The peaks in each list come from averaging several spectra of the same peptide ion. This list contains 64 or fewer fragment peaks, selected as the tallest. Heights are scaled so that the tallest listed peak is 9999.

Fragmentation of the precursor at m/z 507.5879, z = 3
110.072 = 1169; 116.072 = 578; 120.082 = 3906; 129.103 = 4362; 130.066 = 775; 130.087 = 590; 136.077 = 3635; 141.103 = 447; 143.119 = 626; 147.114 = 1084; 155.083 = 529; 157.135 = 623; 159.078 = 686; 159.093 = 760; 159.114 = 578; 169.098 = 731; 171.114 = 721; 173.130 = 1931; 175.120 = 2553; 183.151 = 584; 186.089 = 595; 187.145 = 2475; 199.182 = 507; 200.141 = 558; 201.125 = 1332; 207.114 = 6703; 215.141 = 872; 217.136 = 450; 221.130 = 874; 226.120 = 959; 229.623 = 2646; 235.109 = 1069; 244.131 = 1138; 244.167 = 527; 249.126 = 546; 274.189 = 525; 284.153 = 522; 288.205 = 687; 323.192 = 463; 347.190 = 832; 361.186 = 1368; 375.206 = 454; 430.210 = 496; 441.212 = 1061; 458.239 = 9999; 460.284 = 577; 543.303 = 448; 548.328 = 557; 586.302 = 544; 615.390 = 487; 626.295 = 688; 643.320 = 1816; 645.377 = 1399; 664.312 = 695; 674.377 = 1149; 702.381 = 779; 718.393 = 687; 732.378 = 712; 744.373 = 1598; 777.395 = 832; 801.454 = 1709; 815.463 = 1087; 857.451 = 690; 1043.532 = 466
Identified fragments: 175.120 y(1)+ +R, 361.186 y(3)+ +GE, 458.239 y(4)+ +P, 229.623 y(4)++, 586.302 y(5)+ +Q, 643.320 y(6)+ +G, 744.373 y(7)+ +T, 857.451 y(8)+ +L, 1043.532 y(9)+ +W, 235.109 b(2)+ +SF, 664.312 b(5)+ +DKW, 777.395 b(6)+ +L, 441.212 y(4)-NH3+, 626.295 y(6)-NH3+, 207.114 a(2)+, 155.083 internal-PG, 159.078 internal-TG, 186.089 internal-GQ, 187.145 internal-LT-CO, 215.141 internal-LT, 226.120 internal-QP, 244.131 internal-DK, 430.210 internal-DKW, 543.303 internal-DKWL, 120.082 imm F, 159.093 imm W
Assignment: SFDKWLTGQPGER (confidence 99%)
PTMs: none; Elemental formula: C68H101N19O21; Calculated mass: 1519.7419 Da; Bond coverage: 9 of 12; Source protein: Peptidoglycan D,D-transpeptidase FtsI (ftsI, P0AD68); Location: 195-207

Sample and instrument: The material is from Escherichia coli. How were the ions fragmented? By HCD.